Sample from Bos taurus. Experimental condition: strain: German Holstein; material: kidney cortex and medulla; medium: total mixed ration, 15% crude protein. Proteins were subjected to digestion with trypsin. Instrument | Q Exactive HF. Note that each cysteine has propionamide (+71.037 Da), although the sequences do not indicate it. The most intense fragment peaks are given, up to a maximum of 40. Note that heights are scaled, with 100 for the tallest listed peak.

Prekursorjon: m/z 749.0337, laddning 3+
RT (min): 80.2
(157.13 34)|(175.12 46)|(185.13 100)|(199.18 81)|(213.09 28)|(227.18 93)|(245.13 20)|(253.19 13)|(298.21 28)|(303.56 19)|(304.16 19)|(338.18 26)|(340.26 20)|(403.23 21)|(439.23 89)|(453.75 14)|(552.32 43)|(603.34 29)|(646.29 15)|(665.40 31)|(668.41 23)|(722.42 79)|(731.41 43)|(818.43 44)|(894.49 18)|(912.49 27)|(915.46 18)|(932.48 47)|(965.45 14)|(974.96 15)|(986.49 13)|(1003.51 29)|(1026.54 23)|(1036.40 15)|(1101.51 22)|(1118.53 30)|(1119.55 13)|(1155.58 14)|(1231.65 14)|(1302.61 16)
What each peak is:
175.12	y1+ +R
338.18	y2+ +Y
439.23	y3+ +T
552.32	y4+ +I
665.40	y5+ +L
722.42	y6+ +G
912.49	y7+ +W[Trp->Kynurenin]
1026.54	y8+ +N
1155.58	y9+ +E
1302.61	y10+ +M[Oxidation]
185.13	b2+ +IA
298.21	b3+ +I
894.49	y7-H2O+
965.45	y17-H2O++
157.13	a2+
199.18	int(LI-CO)
213.09	int(PD)
227.18	int(LI)
Leading candidate: IAIPDFGTGAM[Oxidation]ENW[Trp->Kynurenin]GLITYR (90%)
Precursor error: -4.1 ppm
Share of listed intensity explained: 61%
Backbone bonds with an ion: 12 of 19
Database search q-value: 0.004
From protein: Glutamyl aminopeptidase (ENPEP, Q32LQ0)
Position in protein: 351-370
Taxon: Bos taurus
Measured neutral mass: 2244.079 Da